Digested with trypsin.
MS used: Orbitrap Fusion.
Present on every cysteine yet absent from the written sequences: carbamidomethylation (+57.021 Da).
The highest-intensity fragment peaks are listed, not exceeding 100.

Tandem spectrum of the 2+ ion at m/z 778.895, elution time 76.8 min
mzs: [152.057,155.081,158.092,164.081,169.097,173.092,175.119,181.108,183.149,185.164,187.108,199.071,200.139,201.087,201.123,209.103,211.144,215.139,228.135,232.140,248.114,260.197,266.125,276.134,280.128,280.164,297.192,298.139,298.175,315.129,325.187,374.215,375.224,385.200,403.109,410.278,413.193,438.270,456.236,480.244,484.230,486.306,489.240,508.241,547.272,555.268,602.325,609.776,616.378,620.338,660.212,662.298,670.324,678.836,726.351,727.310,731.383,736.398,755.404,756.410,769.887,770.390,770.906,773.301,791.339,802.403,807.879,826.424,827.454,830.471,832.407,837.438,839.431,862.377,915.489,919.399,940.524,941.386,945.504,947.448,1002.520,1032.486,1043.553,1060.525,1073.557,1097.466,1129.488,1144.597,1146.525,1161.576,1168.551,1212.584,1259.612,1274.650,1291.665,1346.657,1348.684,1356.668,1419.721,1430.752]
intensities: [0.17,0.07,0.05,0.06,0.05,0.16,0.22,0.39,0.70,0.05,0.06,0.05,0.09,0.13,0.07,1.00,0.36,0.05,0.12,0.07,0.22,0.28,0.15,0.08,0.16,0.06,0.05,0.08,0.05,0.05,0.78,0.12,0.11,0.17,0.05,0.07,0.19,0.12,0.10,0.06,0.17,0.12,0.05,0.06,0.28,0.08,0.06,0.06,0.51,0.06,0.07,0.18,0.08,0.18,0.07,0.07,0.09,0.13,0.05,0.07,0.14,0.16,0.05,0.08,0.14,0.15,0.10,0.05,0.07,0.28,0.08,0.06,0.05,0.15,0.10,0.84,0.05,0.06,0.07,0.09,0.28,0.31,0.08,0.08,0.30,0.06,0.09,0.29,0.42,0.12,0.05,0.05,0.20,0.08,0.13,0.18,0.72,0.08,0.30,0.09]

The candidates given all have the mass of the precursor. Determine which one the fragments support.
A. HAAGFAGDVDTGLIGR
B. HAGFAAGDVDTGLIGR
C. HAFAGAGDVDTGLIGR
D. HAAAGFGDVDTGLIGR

B: HAGFAAGDVDTGLIGR.

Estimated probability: 99%
Annotated peaks:
209.103 → b2
1348.684 → y14
616.378 → y6
181.108 → a2
1073.557 → y11
1419.721 → y15
1144.597 → y12
830.471 → y8
1002.520 → y10
175.119 → y1
248.114 → b3-H2O
413.193 → b4
484.230 → b5
385.200 → a4
770.390 → parent-H2O 2+ 13C
266.125 → b3
769.887 → parent-H2O 2+
1291.665 → y13
456.236 → a5
555.268 → b6
276.134 → internal AGF
727.310 → b8
232.140 → y2
945.504 → y9
158.092 → y1-NH3
315.129 → internal AAGD
Another precursor seems to contribute: EAPLNLGAEDGDDLK (2+), giving b2 201.087, y2 260.197, b3 298.139, y3 375.224, y5 547.272, y6 662.298, y7 791.339, y8 862.377, y9 919.399, y10 1032.486, y11 1146.525, y12 1259.612, y13 1356.668